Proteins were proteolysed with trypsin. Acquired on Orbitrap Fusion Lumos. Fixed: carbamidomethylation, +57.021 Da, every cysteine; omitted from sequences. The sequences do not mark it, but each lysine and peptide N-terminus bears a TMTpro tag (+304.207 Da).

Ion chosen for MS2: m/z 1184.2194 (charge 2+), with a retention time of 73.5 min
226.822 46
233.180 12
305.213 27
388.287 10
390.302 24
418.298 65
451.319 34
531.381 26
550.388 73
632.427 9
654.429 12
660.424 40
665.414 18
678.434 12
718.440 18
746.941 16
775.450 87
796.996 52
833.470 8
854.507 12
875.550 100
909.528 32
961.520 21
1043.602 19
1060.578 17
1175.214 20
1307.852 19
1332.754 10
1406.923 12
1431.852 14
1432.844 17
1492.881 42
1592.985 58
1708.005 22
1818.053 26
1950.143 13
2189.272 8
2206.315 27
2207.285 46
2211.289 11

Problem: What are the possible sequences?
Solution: ILEN[+0.9840]GEVKPLDVK - confident, 99%

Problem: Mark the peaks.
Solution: y1 (451.319), y2 (550.388), y3 (665.414), y5 (875.550), y6 (1307.852), y6 2+ (654.429), y7 (1406.923), y9 (1592.985), y9 2+ (796.996), y10 (1708.005), y10 2+ (854.507), y12 (1950.143), b1 (418.298), b2 (531.381), b3 (660.424), b4 (775.450), b6 (961.520), b7 (1060.578), b8 (1492.881), b8 2+ (746.941), b11 (1818.053), b11 2+ (909.528), a1 (390.302), a3 (632.427), parent-H2O 2+ (1175.214), int GEVK (718.440), whole tag (305.213)

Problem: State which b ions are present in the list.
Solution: b1, b2, b3, b4, b6, b7, b8 and b11.

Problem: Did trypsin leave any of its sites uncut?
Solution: None were missed.

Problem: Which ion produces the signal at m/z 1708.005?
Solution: The peak at m/z 1708.005 belongs to y10, i.e. the last 10 residues (NGEVKPLDVK), charge 1+.